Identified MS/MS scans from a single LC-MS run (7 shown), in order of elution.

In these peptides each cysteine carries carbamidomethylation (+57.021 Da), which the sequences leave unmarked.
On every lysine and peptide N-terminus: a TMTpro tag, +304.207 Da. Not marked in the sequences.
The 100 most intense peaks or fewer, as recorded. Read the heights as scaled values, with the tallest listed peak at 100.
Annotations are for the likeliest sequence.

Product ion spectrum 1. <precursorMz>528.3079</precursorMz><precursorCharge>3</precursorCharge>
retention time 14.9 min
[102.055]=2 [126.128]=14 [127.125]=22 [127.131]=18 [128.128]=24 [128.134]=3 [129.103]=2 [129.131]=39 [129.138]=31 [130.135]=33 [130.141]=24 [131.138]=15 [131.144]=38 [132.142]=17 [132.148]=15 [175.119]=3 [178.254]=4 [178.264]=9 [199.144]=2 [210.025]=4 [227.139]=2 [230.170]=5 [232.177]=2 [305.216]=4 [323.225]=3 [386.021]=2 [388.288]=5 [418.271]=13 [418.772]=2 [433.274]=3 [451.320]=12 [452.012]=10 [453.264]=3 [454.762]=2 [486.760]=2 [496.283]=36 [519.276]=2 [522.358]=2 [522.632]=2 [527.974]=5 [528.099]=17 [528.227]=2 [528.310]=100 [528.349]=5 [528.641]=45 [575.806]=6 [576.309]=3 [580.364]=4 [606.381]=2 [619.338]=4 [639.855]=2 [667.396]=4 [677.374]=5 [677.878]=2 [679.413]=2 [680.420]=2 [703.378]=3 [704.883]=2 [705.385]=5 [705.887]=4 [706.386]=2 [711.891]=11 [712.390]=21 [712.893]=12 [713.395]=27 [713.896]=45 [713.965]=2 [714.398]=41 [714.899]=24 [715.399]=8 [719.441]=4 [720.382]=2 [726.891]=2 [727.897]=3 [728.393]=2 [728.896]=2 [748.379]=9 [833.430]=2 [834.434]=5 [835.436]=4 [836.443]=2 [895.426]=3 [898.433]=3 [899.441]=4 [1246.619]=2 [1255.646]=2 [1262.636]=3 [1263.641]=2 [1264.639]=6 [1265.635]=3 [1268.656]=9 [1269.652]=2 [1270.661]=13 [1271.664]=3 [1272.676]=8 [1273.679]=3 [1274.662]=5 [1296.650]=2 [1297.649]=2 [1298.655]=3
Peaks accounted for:
451.320 → y1
580.364 → y2
418.271 → y4²⁺
433.274 → b1
619.338 → b3
748.379 → b4
719.441 → y3-NH3
720.382 → a4
522.632 → prec-NH3³⁺
528.310 → prec³⁺
102.055 → immonium E
305.216 → whole tag
126.128 → reporter
127.125 → reporter
127.131 → reporter
128.128 → reporter
128.134 → reporter
129.131 → reporter
129.138 → reporter
130.135 → reporter
130.141 → reporter
131.138 → reporter
131.144 → reporter
132.142 → reporter
132.148 → reporter
418.772 → y4²⁺ isotope
528.641 → prec³⁺ isotope
Proposed peptides:
1. QGEEVREK (0.90)

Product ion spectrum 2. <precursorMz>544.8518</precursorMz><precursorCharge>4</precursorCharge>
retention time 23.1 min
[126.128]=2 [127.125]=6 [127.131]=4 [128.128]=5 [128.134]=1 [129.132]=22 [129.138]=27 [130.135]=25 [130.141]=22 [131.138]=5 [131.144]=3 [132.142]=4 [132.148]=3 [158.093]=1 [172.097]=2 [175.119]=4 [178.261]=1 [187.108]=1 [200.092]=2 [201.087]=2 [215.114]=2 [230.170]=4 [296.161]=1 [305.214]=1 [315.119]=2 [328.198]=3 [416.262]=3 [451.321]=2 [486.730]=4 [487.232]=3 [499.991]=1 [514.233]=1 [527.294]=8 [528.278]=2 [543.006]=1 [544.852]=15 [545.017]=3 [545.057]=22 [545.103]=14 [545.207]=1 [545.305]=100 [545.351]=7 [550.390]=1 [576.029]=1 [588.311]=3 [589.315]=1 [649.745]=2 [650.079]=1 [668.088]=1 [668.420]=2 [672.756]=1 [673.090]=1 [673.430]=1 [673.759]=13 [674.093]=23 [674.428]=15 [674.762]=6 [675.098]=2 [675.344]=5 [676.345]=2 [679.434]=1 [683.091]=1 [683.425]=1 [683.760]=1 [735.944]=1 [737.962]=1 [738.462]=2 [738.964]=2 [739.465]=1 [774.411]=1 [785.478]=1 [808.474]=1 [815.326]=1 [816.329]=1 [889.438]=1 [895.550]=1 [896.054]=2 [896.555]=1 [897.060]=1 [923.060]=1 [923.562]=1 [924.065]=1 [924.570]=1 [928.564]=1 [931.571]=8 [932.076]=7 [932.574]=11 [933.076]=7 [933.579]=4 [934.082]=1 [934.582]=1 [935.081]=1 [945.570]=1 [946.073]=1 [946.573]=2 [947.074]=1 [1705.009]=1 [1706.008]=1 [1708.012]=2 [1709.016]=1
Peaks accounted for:
451.321 → y1
550.390 → y2
679.434 → y3
808.474 → y4
499.991 → b5³⁺
543.006 → b6³⁺
576.029 → b7³⁺
544.852 → prec⁴⁺
305.214 → whole tag
126.128 → reporter
127.125 → reporter
127.131 → reporter
128.128 → reporter
128.134 → reporter
129.132 → reporter
129.138 → reporter
130.135 → reporter
130.141 → reporter
131.138 → reporter
131.144 → reporter
132.142 → reporter
132.148 → reporter
545.103 → prec⁴⁺ isotope
545.351 → prec⁴⁺ 2nd isotope
Proposed peptides:
1. KKQAEEVK (0.90)

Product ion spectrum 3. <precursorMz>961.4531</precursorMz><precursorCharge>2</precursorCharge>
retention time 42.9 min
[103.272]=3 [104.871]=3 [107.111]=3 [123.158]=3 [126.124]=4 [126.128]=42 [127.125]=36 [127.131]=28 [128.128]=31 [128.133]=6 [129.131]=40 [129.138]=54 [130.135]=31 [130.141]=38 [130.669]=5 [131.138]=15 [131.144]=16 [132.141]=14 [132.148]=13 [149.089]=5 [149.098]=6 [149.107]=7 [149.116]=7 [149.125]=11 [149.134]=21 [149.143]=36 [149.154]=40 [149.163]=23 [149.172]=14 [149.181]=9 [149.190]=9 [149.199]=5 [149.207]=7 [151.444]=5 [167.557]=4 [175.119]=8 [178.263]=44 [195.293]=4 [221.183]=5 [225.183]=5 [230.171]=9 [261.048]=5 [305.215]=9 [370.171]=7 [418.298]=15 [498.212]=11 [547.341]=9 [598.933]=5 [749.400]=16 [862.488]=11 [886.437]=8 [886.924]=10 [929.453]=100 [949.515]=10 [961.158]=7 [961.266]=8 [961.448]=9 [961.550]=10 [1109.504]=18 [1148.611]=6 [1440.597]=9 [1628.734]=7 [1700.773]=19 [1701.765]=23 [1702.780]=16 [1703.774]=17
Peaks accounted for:
175.119 → y1
498.212 → y3
418.298 → b1
547.341 → b2
749.400 → b4
862.488 → b5
949.515 → b6
1148.611 → b8
1109.504 → y9-CH4SO
1440.597 → y12-CH4SO
929.453 → prec-CH4SO²⁺
961.448 → prec²⁺
305.215 → whole tag
126.124 → reporter
126.128 → reporter
127.125 → reporter
127.131 → reporter
128.128 → reporter
128.133 → reporter
129.131 → reporter
129.138 → reporter
130.135 → reporter
130.141 → reporter
131.138 → reporter
131.144 → reporter
132.141 → reporter
132.148 → reporter
Proposed peptides:
1. LESDISAQM(ox)EYCR (0.90)

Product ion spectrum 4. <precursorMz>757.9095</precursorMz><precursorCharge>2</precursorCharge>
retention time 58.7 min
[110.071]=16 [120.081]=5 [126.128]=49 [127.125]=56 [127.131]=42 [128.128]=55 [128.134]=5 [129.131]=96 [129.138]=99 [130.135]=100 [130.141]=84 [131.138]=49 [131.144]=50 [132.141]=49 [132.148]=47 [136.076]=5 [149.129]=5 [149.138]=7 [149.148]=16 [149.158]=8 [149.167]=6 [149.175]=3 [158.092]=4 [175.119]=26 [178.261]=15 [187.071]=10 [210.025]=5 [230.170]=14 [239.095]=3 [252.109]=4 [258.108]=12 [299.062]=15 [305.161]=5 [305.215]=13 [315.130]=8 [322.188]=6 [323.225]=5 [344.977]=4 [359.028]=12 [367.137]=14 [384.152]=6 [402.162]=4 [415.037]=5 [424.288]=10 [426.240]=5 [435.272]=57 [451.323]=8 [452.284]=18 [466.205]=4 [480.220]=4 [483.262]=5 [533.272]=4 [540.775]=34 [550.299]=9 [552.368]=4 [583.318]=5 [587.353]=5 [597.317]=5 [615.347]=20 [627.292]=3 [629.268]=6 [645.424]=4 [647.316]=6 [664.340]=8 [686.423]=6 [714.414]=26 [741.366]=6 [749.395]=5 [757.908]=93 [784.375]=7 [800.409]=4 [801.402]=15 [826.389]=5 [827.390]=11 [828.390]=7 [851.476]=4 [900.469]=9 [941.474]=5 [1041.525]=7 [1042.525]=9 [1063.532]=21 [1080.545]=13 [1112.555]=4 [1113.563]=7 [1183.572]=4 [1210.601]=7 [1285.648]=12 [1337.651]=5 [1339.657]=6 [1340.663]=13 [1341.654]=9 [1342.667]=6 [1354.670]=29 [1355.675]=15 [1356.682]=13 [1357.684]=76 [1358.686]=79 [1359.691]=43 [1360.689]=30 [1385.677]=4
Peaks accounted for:
175.119 → y1
322.188 → y2
435.272 → y3
550.299 → y4
664.340 → y5
801.402 → y6
900.469 → y7
1063.532 → y8
452.284 → b1
615.347 → b2
714.414 → b3
851.476 → b4
426.240 → b4²⁺
483.262 → b5²⁺
1080.545 → b6
540.775 → b6²⁺
597.317 → b7²⁺
158.092 → y1-NH3
305.161 → y2-NH3
533.272 → y4-NH3
647.316 → y5-NH3
784.375 → y6-NH3
424.288 → a1
587.353 → a2
686.423 → a3
749.395 → prec-NH3²⁺
757.908 → prec²⁺
367.137 → int HND
466.205 → int VHND
480.220 → int HNDI
110.071 → immonium H
120.081 → immonium F
136.076 → immonium Y
305.215 → whole tag
126.128 → reporter
127.125 → reporter
127.131 → reporter
128.128 → reporter
128.134 → reporter
129.131 → reporter
129.138 → reporter
130.135 → reporter
130.141 → reporter
131.138 → reporter
131.144 → reporter
132.141 → reporter
132.148 → reporter
Proposed peptides:
1. FYVHNDIFR (0.99)

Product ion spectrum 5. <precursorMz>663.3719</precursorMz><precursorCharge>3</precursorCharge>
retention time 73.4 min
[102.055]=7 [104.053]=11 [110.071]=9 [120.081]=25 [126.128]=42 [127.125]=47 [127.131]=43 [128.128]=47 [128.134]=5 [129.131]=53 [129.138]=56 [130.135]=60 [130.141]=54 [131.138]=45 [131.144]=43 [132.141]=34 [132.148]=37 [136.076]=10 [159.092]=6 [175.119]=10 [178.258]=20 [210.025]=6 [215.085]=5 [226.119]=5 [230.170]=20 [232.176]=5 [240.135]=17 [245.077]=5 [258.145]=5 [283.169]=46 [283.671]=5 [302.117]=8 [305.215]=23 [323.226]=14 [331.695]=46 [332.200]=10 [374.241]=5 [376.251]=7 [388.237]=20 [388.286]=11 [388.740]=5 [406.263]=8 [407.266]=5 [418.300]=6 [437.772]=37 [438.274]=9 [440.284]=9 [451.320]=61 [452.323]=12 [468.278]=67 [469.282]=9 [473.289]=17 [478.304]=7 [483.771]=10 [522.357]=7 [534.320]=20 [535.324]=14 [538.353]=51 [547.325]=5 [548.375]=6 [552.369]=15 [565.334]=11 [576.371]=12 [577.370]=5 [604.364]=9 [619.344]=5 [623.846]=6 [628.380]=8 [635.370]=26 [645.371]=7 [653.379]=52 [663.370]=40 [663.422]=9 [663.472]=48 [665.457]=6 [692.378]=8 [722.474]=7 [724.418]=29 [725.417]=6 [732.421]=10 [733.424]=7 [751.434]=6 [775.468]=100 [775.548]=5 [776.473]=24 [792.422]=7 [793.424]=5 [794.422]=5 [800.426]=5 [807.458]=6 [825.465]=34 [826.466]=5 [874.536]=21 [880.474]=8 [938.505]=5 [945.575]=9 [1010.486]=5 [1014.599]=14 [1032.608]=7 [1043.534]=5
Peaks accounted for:
451.320 → y1
538.353 → y2
653.379 → y3
724.418 → y4
825.465 → y5
1043.534 → y7
468.278 → b1
565.334 → b2
775.468 → b4
874.536 → b5
945.575 → b6
1032.608 → b7
635.370 → y3-H2O
807.458 → y5-H2O
547.325 → b2-H2O
1014.599 → b7-H2O
440.284 → a1
663.370 → prec³⁺
240.135 → int VAS-H2O
258.145 → int VAS
407.266 → int PPIV
478.304 → int PPIVA
104.053 → immonium M
136.076 → immonium Y
305.215 → whole tag
126.128 → reporter
127.125 → reporter
127.131 → reporter
128.128 → reporter
128.134 → reporter
129.131 → reporter
129.138 → reporter
130.135 → reporter
130.141 → reporter
131.138 → reporter
131.144 → reporter
132.141 → reporter
132.148 → reporter
452.323 → y1 isotope
469.282 → b1 isotope
725.417 → y4 isotope
776.473 → b4 isotope
826.466 → y5 isotope
Proposed peptides:
1. YPPIVASMTADSK (0.99)

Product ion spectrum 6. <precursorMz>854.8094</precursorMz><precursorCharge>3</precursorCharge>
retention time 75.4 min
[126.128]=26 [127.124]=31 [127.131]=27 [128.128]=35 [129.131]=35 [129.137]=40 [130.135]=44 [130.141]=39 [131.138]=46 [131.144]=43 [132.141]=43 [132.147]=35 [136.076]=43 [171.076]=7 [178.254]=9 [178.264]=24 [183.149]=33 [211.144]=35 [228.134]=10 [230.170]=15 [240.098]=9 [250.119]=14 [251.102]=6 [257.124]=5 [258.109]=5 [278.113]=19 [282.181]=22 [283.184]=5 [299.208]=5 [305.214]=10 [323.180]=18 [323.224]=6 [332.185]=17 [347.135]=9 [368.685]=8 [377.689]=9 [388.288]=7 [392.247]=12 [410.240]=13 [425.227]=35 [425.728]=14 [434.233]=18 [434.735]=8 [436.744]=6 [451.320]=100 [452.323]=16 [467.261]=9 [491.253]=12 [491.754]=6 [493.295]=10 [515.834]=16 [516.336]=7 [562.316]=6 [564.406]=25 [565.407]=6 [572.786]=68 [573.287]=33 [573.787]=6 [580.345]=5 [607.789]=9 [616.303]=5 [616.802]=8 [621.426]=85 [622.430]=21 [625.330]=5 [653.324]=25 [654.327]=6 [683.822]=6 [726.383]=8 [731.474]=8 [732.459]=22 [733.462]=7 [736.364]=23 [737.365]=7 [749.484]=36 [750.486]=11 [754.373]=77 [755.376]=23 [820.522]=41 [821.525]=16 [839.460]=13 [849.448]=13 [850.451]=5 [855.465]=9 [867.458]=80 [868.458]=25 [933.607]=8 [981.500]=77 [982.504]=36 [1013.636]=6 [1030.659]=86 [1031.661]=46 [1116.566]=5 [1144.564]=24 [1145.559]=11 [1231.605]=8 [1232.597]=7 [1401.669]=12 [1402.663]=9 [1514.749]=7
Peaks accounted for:
451.320 → y1
564.406 → y2
621.426 → y3
749.484 → y4
820.522 → y5
933.607 → y6
1030.659 → y7
515.834 → y7²⁺
392.247 → b1
493.295 → b2
653.324 → b3
754.373 → b4
867.458 → b5
981.500 → b6
1144.564 → b7
1231.605 → b8
731.474 → y4-H2O
732.459 → y4-NH3
1013.636 → y7-NH3
736.364 → b4-H2O
849.448 → b5-H2O
1401.669 → b10-H2O
1514.749 → b11-H2O
625.330 → a3
726.383 → a4
839.460 → a5
1116.566 → a7
183.149 → int LP-CO
211.144 → int LP
228.134 → int IN
250.119 → int NY-CO
251.102 → int YS
257.124 → int AQG
278.113 → int NY
282.181 → int PLA
410.240 → int PLAQ
467.261 → int PLAQG
580.345 → int PLAQGI
136.076 → immonium Y
305.214 → whole tag
126.128 → reporter
127.124 → reporter
127.131 → reporter
128.128 → reporter
129.131 → reporter
129.137 → reporter
130.135 → reporter
130.141 → reporter
131.138 → reporter
131.144 → reporter
132.141 → reporter
132.147 → reporter
283.184 → int PLA isotope
452.323 → y1 isotope
516.336 → y7²⁺ isotope
565.407 → y2 isotope
622.430 → y3 isotope
654.327 → b3 isotope
733.462 → y4-NH3 isotope
737.365 → b4-H2O isotope
750.486 → y4 isotope
755.376 → b4 isotope
821.525 → y5 isotope
850.451 → b5-H2O isotope
868.458 → b5 isotope
982.504 → b6 isotope
1031.661 → y7 isotope
1145.559 → b7 isotope
1402.663 → b10-H2O isotope
Proposed peptides:
1. STCTINYSTSLPLAQGIK (0.99)

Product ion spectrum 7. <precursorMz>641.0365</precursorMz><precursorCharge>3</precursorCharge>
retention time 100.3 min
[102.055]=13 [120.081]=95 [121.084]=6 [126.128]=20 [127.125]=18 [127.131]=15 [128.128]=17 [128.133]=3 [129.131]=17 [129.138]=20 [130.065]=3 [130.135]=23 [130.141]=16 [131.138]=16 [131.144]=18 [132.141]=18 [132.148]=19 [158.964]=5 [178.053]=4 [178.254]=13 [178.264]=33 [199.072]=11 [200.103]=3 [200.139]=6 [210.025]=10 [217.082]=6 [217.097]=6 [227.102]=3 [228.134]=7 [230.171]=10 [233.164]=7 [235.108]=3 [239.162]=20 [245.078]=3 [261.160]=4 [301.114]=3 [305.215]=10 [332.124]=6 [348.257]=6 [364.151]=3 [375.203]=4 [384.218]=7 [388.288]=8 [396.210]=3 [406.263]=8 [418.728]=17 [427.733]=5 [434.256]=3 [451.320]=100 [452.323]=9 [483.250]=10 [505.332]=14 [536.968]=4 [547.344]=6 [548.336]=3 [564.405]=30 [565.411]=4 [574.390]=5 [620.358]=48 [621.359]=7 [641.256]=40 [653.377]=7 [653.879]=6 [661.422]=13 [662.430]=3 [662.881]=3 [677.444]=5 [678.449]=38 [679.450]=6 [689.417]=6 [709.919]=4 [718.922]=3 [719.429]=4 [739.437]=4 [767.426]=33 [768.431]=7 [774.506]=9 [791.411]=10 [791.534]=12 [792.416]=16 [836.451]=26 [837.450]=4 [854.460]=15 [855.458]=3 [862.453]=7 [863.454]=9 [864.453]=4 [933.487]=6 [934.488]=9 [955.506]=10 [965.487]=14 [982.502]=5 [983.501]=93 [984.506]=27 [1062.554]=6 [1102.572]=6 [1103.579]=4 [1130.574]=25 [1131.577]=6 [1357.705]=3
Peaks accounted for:
451.320 → y1
564.405 → y2
678.449 → y3
791.534 → y4
406.263 → b1
505.332 → b2
620.358 → b3
767.426 → b4
854.460 → b5
983.501 → b6
1130.574 → b7
1357.705 → b9
661.422 → y3-NH3
774.506 → y4-NH3
836.451 → b5-H2O
965.487 → b6-H2O
739.437 → a4
955.506 → a6
1102.572 → a7
199.072 → int SE-H2O
200.139 → int LN-CO
217.082 → int SE
217.097 → int FS-H2O
228.134 → int LN
233.164 → int FL-CO
235.108 → int FS
261.160 → int FL
364.151 → int FSE
375.203 → int FLN
102.055 → immonium E
120.081 → immonium F
305.215 → whole tag
126.128 → reporter
127.125 → reporter
127.131 → reporter
128.128 → reporter
128.133 → reporter
129.131 → reporter
129.138 → reporter
130.135 → reporter
130.141 → reporter
131.138 → reporter
131.144 → reporter
132.141 → reporter
132.148 → reporter
121.084 → immonium F isotope
452.323 → y1 isotope
565.411 → y2 isotope
621.359 → b3 isotope
662.430 → y3-NH3 isotope
679.450 → y3 isotope
768.431 → b4 isotope
837.450 → b5-H2O isotope
855.458 → b5 isotope
984.506 → b6 isotope
1103.579 → a7 isotope
1131.577 → b7 isotope
Proposed peptides:
1. TVDFSEFLNIK (0.99)

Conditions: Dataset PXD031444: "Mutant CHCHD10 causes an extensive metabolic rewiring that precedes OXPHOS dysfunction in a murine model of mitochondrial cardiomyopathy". The analysed material came from Mus musculus. Sample conditions: material: heart. The peptides result from digestion with trypsin. How were the spectra acquired? On Orbitrap Fusion Lumos, using HCD.